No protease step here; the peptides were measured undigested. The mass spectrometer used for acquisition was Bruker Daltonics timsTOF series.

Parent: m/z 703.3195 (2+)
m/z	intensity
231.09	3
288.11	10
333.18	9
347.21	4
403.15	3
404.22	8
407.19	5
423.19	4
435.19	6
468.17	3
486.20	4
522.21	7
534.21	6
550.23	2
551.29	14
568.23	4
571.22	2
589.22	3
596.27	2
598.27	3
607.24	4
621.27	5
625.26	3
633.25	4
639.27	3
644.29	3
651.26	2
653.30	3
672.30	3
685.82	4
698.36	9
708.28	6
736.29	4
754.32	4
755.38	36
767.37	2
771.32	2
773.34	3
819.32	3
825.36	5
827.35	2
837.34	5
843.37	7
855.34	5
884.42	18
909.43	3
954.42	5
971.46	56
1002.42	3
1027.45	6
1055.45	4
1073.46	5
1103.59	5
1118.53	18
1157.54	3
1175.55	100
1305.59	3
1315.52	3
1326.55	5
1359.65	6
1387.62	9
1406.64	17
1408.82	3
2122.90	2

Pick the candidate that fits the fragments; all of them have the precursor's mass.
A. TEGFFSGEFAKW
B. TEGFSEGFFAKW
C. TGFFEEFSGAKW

B, peptide TEGFSEGFFAKW. Matches (b and y ions) = 12 for A, 18 for B and 4 for C.

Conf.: secure, 99%
Ions assigned: 1175.55 y(10); 971.46 y(8); 755.38 y(6); 1118.53 y(9); 884.42 y(7); 551.29 y(4); 288.11 b(3); 333.18 y(2); 698.36 y(5); 404.22 y(3); 522.21 b(5); 708.28 b(7); 435.19 b(4); 407.19 a(4); 837.34 b(8)-H2O; 954.42 y(8)-NH3; 855.34 b(8); 1073.46 b(10); 347.21 FAK internal; 423.19 GFFA internal; 633.25 b(6)-H2O; 1055.45 b(10)-H2O; 231.09 b(2); 644.29 y(11)-NH3^2; 1002.42 b(9); 1157.54 y(10)-H2O; 651.26 b(6); 827.35 a(8)